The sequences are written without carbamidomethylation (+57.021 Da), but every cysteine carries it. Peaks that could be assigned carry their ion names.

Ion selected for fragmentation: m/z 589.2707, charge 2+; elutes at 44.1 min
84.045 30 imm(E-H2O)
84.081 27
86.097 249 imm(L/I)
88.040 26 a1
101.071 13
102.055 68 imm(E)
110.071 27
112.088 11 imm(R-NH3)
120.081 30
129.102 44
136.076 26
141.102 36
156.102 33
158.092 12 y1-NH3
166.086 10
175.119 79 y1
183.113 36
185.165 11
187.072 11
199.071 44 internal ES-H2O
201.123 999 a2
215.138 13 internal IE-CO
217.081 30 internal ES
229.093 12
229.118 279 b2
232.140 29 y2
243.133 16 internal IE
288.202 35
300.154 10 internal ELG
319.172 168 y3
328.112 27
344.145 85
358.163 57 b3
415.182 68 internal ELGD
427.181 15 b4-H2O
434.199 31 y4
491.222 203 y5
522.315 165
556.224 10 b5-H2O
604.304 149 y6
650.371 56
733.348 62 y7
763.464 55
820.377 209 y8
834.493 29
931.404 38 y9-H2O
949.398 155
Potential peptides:
- DIESELGDSGR 99%
PTMs: none
Precursor mass error: +0.8 ppm
Intensity explained: 76%
Measured neutral mass: 1176.527 Da

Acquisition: Source organism: Microbacterium sp. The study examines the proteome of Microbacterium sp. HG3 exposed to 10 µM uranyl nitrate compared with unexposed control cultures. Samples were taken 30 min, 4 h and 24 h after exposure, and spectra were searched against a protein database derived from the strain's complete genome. Conditions of this sample: strain: HG3. Proteins were digested with trypsin. The measurements were made on Q Exactive HF.